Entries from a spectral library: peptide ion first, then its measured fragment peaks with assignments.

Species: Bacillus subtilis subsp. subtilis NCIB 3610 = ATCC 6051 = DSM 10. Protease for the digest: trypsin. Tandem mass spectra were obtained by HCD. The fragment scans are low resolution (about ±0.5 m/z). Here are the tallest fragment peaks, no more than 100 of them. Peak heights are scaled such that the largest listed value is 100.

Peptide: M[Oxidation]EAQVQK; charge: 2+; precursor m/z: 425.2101
BEGIN PEAKS
• 393.20/100
• 605.15/88
• 246.21/71
• 573.26/70 <y5>
• 416.50/40 <p-18^2>
• 251.09/40
• 258.16/39
• 712.30/37
• 476.11/31 <b4>
• 249.13/29
• 356.67/29
• 374.18/28 <y3>
• 277.08/26 <b2>
• 407.27/26
• 485.22/26 <y4-17>
• 389.09/26
• 275.08/26 <y2>
• 704.19/23
• 502.23/23 <y4>
• 577.21/22
• 339.23/21
• 259.08/20
• 348.13/19 <b3>
• 279.22/19
• 262.13/19
• 408.24/19
• 702.51/18
• 257.23/18
• 274.13/18
• 239.06/18
• 384.35/17
• 278.10/17
• 412.16/17
• 587.10/16
• 213.10/16
• 393.94/16
• 228.16/15
• 201.09/15
• 358.02/14
• 574.28/14 <y5+i>
• 240.13/14
• 575.16/14
• 458.01/14
• 375.24/14
• 329.06/13
• 284.12/13
• 511.24/13
• 256.11/12
• 361.99/11
• 310.25/11
• 250.00/10
• 311.05/10
• 484.15/10
• 367.13/10
• 264.97/9
• 370.82/9
• 299.11/9
• 389.99/9
• 685.20/9 <b6-18>
• 354.21/9
• 359.23/9
• 276.08/9
• 211.05/9
• 245.19/9
• 395.11/9
• 261.03/8
• 468.23/8
• 558.16/8 <b5-17>
• 340.30/8
• 293.91/8
• 365.07/8
• 215.16/7
• 494.14/7
• 241.18/7
• 684.07/7
• 713.33/7
• 260.17/7
• 311.94/7
• 242.26/7
• 438.14/7
• 469.38/7
• 381.98/6
• 606.94/6
• 317.14/6
• 401.15/6
• 372.95/6
• 686.38/6
• 464.11/6
• 676.15/6
• 639.12/6
• 296.02/6
• 360.69/6
• 218.13/6
• 330.09/6
• 477.40/6
• 297.08/6
• 226.15/6
• 324.10/6
• 320.08/6 <a3>
• 309.14/5
END PEAKS
Confidence: almost certain

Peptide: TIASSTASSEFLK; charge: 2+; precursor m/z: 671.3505
BEGIN PEAKS
• 215.15/100 <b2>
• 1127.50/91 <y11>
• 401.25/58
• 201.15/52
• 288.13/43
• 1128.49/41 <y11+i>
• 402.24/40
• 316.17/40
• 1056.48/38 <y10>
• 286.15/27 <b3>
• 331.16/26
• 710.18/26
• 783.25/26
• 559.18/25
• 801.40/25
• 781.32/24 <y7>
• 800.33/23
• 882.33/23 <y8>
• 254.17/23
• 969.37/23 <y9>
• 938.43/21
• 407.15/20 <y3>
• 217.16/20
• 560.18/19
• 430.19/19
• 232.06/19
• 1057.49/19 <y10+i>
• 1113.53/18
• 245.06/18
• 202.16/16
• 452.19/16
• 623.21/16 <y5>
• 883.32/16 <y8+i>
• 937.44/15
• 792.51/14
• 289.16/14
• 228.12/14
• 782.31/14 <y7+i>
• 536.33/14 <y4>
• 674.51/13
• 470.08/13
• 469.28/13
• 229.18/12
• 333.17/12
• 317.17/12
• 262.05/12
• 230.14/12
• 525.11/12
• 653.17/12
• 553.11/12
• 260.10/12 <y2>
• 398.19/12
• 314.20/11
• 431.19/11
• 699.11/11
• 983.31/11
• 784.36/11
• 766.19/11
• 298.12/10
• 323.16/10
• 802.40/10
• 364.12/10
• 311.11/10
• 498.17/10
• 552.07/10
• 355.24/10
• 459.15/10
• 216.07/10
• 332.12/10
• 218.28/10
• 939.53/9
• 383.19/9
• 214.19/9
• 329.15/9
• 242.16/9
• 970.29/9 <y9+i>
• 647.20/9
• 203.08/8
• 315.11/8
• 231.11/8
• 453.21/8
• 403.22/8
• 299.16/8
• 1109.50/8 <y11-18>
• 569.18/8
• 442.12/8 <b5-18>
• 451.09/8
• 572.30/8
• 537.32/8
• 643.00/8
• 426.26/8
• 266.07/8
• 255.05/8
• 271.13/8
• 347.12/8
• 384.11/8
• 1067.63/8
• 268.06/8 <b3-18>
• 416.22/7
• 555.28/7 <y11-18^2>
END PEAKS
Confidence: almost certain

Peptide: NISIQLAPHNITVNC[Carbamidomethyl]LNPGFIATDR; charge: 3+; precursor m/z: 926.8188
BEGIN PEAKS
• 876.34/100 <y8>
• 877.38/52 <y8+i>
• 228.20/52 <b2>
• 297.04/44 <b3-18>
• 990.42/39 <y9>
• 462.12/33 <y4>
• 200.32/31
• 1020.52/26
• 991.41/25 <y9+i>
• 438.91/19 <y8^2>
• 575.30/18 <y5>
• 201.04/18
• 779.33/17 <y7>
• 410.27/16
• 235.12/16
• 329.12/15
• 315.18/15 <b3>
• 1103.54/15 <y10>
• 1167.70/14
• 878.61/12
• 722.35/11 <y6>
• 275.13/11
• 298.05/11
• 1104.54/11 <y10+i>
• 388.20/10
• 349.14/10
• 442.26/10
• 972.11/9
• 644.28/9
• 242.14/9
• 302.27/9
• 463.19/9 <y4+i>
• 391.14/9 <y3>
• 478.57/8
• 723.34/8
• 974.49/8 <b9>
• 1012.39/8
• 780.40/8 <y7+i>
• 859.56/7
• 280.15/7
• 229.18/7
• 634.32/7
• 1163.66/7
• 1001.29/6
• 211.07/6 <b2-17>
• 495.32/6
• 252.12/6
• 776.31/6
• 556.28/6 <b5>
• 533.28/6
• 545.26/6
• 1055.71/6
• 973.34/6
• 662.13/6
• 1176.70/6
• 365.20/6
• 975.62/6 <b9+i>
• 563.19/6
• 651.36/5 <b6-18>
• 1011.34/5
• 702.14/5
• 393.14/5
• 513.22/5
• 992.67/5
• 652.36/5
• 538.34/5
• 296.12/5
• 425.19/5
• 645.30/5
• 670.43/5
• 1168.54/4
• 1002.36/4
• 290.19/4 <y2>
• 669.22/4
• 740.36/4 <b7>
• 374.15/4 <y3-17>
• 1088.44/4
• 411.31/4
• 207.10/4
• 936.34/4
• 383.19/4
• 434.21/4
• 452.17/4
• 387.21/4
• 502.10/4
• 214.16/4
• 313.24/4
• 274.12/4
• 243.14/4
• 539.16/4
• 616.33/4
• 1174.64/4
• 1159.69/4
• 311.19/4
• 847.43/4
• 424.24/4
• 977.08/4
• 479.30/4
• 428.14/4 <b4>
• 861.40/4
END PEAKS
Confidence: almost certain